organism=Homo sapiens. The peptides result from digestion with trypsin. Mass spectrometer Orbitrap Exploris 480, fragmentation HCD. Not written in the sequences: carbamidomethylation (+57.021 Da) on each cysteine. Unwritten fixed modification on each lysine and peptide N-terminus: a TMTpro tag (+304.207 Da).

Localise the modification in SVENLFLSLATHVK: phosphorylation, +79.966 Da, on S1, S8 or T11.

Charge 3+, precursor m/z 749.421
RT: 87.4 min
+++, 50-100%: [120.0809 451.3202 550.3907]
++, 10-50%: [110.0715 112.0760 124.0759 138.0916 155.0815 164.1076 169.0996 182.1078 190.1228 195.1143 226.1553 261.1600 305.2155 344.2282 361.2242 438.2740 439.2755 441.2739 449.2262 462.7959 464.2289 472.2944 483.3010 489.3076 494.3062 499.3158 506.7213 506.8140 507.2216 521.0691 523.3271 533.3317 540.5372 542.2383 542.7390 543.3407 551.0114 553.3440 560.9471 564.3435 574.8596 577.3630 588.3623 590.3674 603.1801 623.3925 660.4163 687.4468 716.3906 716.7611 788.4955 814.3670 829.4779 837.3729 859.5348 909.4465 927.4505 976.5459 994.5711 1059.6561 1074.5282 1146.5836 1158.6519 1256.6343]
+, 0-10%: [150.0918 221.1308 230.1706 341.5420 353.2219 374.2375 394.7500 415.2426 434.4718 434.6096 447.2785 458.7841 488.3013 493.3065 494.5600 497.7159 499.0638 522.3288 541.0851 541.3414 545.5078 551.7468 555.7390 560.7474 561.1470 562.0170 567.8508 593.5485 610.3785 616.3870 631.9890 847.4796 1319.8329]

It is S1, and not S8, that fits b4 at 814.3670, b5 at 927.4505 and b6 at 1074.5282. There is a fit between y4 at 788.4955, b4 at 814.3670 and b5 at 927.4505 and S1, and none between y4 at 788.4955, b4 at 814.3670 and b5 at 927.4505 and T11. S(+79.97)VENLFLSLATHVK, with S1 as the site.

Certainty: almost certain
Labelled peaks: 451.32: y1, 550.39: y2, 120.08: imm F, 110.07: imm H, 927.45: b5, 814.37: b4, 687.45: y3, 829.48: b5-H3PO4, 716.39: b4-H3PO4, 788.50: y4, 859.53: y5, 1074.53: b6, 1059.66: y7, 976.55: b6-H3PO4, 716.76: p-H3PO4^3, 344.23: y3^2, 305.22: cleaved tag, 1256.63: b8-H2O, 909.45: b5-H2O, 394.75: y4^2